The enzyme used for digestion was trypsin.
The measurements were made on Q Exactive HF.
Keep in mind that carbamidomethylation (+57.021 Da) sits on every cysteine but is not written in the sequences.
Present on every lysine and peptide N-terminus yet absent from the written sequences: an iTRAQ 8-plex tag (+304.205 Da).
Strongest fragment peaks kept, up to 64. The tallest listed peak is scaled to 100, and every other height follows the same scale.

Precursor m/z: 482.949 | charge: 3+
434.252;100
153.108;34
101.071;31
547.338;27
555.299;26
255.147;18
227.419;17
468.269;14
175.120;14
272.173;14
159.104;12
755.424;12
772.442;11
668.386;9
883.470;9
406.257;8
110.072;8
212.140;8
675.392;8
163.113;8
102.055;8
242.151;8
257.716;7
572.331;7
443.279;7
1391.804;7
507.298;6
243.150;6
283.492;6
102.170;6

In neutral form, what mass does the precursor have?
It comes to 1445.825 Da, via (m/z − 1.00728) × 3.

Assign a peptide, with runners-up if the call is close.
{"EIQSLSGRPR": "99%"}

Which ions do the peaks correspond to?
101.071: Q immonium | 102.055: E immonium | 175.120: y1 | 242.151: int IQ | 243.150: y4 2+ | 255.147: y2-NH3 | 272.173: y2 | 406.257: a1 | 434.252: b1 | 468.269: y4-NH3 | 507.298: y9 2+ | 547.338: b2 | 555.299: y5-NH3 | 572.331: y5 | 668.386: y6-NH3 | 675.392: b3 | 755.424: y7-NH3 | 772.442: y7 | 883.470: y8-NH3